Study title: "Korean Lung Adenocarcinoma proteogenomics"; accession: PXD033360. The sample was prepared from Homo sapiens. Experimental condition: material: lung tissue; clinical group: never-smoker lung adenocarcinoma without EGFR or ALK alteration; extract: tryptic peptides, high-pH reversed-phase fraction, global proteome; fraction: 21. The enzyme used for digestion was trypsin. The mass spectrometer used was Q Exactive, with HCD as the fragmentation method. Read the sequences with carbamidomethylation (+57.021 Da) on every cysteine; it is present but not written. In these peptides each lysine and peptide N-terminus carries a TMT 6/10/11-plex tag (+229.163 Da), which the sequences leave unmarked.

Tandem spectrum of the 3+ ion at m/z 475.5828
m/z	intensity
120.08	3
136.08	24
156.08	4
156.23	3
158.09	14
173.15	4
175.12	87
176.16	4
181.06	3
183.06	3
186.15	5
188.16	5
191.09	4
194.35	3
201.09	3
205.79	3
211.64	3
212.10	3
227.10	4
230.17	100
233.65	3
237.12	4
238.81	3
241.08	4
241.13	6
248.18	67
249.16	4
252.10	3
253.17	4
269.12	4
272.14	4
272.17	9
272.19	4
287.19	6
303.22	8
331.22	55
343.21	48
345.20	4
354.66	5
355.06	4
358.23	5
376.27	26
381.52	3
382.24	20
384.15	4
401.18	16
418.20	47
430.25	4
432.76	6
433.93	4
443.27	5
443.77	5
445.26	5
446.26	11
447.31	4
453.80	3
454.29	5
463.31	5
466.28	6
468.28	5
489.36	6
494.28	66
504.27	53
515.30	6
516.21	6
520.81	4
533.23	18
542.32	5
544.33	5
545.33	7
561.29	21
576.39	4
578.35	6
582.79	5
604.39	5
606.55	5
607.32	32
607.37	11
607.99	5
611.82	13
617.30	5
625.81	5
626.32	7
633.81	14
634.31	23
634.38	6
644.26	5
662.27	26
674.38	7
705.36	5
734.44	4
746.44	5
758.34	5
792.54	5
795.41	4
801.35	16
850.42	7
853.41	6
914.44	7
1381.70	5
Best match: TYIRQ[Deamidated]DNER
How sure: 0.99
PTMs: deamidation on Q5 | Mass error: +0.5 ppm | Matched intensity: 54% | Cleavages seen: 8 of 8 | Taxon: Homo sapiens | Stretches of unproven order: none
Fragment annotation:
136.08  Y immonium
158.09  y1-NH3
175.12  y1
230.17  cleaved tag
303.22  a1
331.22  b1
382.24  b4 2+
401.18  y3-NH3
418.20  y3
466.28  a2
494.28  b2
504.27  b6 2+
516.21  y4-NH3
533.23  y4
561.29  b7 2+
607.37  b3
617.30  b8-NH3 2+
625.81  b8 2+
626.32  b8 2+ isotope
644.26  y5-H2O
662.27  y5
746.44  b4-NH3
801.35  y6-NH3
914.44  y7-NH3